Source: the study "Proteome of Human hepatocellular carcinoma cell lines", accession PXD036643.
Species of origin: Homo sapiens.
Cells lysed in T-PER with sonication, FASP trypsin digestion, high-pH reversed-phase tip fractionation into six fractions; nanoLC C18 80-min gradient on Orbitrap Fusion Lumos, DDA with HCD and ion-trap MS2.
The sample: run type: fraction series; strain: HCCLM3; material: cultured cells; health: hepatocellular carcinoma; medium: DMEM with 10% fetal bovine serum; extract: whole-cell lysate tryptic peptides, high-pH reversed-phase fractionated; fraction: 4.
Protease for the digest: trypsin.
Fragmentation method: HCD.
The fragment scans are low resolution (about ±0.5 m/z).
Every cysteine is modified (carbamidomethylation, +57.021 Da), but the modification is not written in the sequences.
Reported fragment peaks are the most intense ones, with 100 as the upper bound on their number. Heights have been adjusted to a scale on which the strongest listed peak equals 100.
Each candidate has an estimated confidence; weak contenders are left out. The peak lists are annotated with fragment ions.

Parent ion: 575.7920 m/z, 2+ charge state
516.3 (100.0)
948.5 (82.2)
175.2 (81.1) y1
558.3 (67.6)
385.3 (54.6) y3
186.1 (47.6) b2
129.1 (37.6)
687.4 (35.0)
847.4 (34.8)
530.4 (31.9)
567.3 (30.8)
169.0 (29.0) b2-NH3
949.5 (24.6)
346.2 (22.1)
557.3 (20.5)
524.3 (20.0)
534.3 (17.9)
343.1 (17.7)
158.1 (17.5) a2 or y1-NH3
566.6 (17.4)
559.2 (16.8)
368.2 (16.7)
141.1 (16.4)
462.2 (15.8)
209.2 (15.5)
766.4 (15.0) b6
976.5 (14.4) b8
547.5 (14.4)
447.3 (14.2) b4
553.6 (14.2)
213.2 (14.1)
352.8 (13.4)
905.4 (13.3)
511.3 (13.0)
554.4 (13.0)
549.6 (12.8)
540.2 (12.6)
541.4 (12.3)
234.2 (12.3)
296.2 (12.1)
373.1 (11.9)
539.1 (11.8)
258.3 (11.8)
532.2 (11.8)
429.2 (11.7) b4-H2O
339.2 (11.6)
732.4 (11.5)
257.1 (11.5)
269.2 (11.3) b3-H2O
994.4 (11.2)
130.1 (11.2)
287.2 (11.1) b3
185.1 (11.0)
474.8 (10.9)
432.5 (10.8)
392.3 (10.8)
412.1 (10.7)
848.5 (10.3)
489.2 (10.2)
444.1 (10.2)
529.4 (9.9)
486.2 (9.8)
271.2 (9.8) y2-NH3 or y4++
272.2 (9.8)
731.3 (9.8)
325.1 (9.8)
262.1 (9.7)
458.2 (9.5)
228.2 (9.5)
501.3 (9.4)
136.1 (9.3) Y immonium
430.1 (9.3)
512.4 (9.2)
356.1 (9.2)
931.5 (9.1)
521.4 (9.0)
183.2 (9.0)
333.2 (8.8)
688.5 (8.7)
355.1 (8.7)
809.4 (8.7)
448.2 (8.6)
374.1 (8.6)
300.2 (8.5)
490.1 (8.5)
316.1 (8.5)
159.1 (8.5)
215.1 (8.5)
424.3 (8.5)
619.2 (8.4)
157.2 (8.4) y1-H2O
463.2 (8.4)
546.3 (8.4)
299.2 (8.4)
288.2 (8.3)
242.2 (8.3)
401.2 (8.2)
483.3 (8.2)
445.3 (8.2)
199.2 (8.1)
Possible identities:
* GQTCYRPLR | very strong, 99%
Modified residues: only the fixed ones; Molecular formula: C48H79N17O14S; Calculated mass: 1149.5713 Da; Precursor mass error: -1.6 ppm; Explained intensity: 20%; From protein: Cathepsin Z (CTSZ, Q9UBR2); Organism: Homo sapiens; Observed mass: 1149.569 Da; Residues the ladder does not order: G1-Q2, Y5-R6, P7-L8